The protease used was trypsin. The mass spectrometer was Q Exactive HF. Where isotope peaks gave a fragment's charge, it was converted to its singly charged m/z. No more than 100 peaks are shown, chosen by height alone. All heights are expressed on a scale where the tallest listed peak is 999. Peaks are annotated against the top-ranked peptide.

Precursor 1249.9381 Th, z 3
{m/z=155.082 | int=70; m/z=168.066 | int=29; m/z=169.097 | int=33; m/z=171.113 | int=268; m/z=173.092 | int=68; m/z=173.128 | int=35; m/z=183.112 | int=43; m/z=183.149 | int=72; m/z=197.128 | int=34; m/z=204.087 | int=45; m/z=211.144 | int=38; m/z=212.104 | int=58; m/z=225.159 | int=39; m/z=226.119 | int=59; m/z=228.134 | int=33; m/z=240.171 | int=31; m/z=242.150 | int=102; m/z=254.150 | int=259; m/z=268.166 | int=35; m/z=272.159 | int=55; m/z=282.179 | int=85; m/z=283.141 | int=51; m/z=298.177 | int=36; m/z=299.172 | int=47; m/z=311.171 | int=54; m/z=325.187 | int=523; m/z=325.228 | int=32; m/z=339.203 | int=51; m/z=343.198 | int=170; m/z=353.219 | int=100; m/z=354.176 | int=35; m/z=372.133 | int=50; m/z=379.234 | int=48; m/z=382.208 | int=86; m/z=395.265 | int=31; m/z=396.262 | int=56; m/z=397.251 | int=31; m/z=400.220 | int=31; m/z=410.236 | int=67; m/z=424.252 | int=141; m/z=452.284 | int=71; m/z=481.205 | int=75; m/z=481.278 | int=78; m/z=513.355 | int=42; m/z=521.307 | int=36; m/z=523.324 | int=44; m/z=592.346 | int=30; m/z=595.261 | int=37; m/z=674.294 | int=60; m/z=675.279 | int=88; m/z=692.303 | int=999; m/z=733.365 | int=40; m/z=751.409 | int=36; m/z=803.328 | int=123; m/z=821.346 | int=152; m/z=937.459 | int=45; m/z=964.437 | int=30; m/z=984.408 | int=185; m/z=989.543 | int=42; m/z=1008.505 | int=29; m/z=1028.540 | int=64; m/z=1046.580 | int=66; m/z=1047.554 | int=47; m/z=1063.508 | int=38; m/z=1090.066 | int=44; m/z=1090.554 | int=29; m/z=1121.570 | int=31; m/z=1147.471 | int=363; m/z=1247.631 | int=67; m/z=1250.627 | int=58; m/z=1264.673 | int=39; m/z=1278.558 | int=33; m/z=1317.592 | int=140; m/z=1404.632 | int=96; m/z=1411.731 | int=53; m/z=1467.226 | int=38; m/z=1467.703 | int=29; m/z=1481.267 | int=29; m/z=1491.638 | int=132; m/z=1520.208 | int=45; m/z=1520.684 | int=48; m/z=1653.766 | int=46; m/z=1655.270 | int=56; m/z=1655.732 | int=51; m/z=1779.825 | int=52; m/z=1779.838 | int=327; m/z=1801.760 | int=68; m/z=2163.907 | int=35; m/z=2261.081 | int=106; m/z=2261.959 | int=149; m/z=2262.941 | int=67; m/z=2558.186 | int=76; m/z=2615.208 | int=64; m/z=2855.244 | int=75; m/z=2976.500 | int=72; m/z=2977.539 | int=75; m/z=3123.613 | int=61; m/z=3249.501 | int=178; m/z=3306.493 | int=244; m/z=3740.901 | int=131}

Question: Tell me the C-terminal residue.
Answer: K, lysine.

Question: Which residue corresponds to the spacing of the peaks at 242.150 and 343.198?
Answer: A residue mass of 101.048, that of threonine (T), matches the observed gap of 101.048.

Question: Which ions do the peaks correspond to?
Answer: 155.082: internal-GP, 171.113: b2, 173.092: internal-AT, 183.149: internal-PI-CO, 211.144: internal-PI, 212.104: internal-PN, 242.150: b3, 254.150: internal-VGP, 268.166: internal-GPI, 272.159: internal-VAT, 282.179: internal-PIA, 325.187: b4-H2O, 339.203: internal-GPIA, 343.198: b4, 372.133: internal-PNC[Carbamidomethyl], 395.265: internal-PIAI, 424.252: b5-H2O, 481.205: y4, 481.278: b6-H2O, 595.261: y5, 674.294: y6-H2O, 675.279: y6-NH3, 692.303: y6, 803.328: y7-H2O, 821.346: y7, 984.408: y8, 1047.554: b21^2+, 1147.471: y9, 1278.558: y22^2+, 1317.592: y11, 1404.632: y12, 1491.638: y13, 1520.208: y27^2+, 1653.766: y30^2+, 1801.760: y15, 2163.907: y18, 2855.244: y25, 3249.501: y29, 3306.493: y30

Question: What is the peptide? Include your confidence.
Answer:
- AVATVGPIAIAIDASHPSFQFYSSGIYYEPNC[Carbamidomethyl]SSK - 0.99

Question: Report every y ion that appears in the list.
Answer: y4, y5, y6, y7, y8, y9, y11, y12, y13, y15, y18, y22, y25, y27, y29 and y30.